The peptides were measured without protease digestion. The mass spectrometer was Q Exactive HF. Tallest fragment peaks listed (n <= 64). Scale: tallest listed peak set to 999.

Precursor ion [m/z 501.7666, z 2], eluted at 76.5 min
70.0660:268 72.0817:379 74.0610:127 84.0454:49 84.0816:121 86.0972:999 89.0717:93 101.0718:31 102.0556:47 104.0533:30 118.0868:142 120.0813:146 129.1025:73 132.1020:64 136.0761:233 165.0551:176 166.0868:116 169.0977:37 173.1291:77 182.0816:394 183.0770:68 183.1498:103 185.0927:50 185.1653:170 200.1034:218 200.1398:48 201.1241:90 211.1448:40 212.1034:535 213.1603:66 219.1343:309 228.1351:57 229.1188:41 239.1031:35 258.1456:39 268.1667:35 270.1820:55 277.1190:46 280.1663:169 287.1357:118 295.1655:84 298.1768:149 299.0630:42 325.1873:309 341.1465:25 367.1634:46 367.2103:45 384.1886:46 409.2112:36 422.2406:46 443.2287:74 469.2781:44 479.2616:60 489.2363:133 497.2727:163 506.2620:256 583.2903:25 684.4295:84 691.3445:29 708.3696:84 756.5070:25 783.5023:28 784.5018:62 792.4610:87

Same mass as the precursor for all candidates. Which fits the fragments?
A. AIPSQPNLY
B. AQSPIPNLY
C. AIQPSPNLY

The answer is B, AQSPIPNLY. The matched b and y ions number 6 for A, 9 for B and 6 for C.

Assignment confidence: 99%
Fragment matches:
70.0660 → immonium P
84.0454 → immonium Q-NH3
86.0972 → immonium L/I
101.0718 → immonium Q
136.0761 → immonium Y
182.0816 → y1+
183.0770 → b2-NH3+
183.1498 → PI-CO internal
185.0927 → SP internal
200.1034 → b2+
200.1398 → NL-CO internal
211.1448 → PI internal
212.1034 → PN internal
228.1351 → NL internal
280.1663 → SPI-H2O internal
287.1357 → b3+
295.1655 → y2+
298.1768 → SPI internal
325.1873 → IPN internal
367.1634 → b4-NH3+
384.1886 → b4+
409.2112 → y3+
422.2406 → PIPN internal
469.2781 → a5+
479.2616 → b5-H2O+
489.2363 → y4-NH3+
497.2727 → b5+
506.2620 → y4+
691.3445 → b7-NH3+
708.3696 → b7+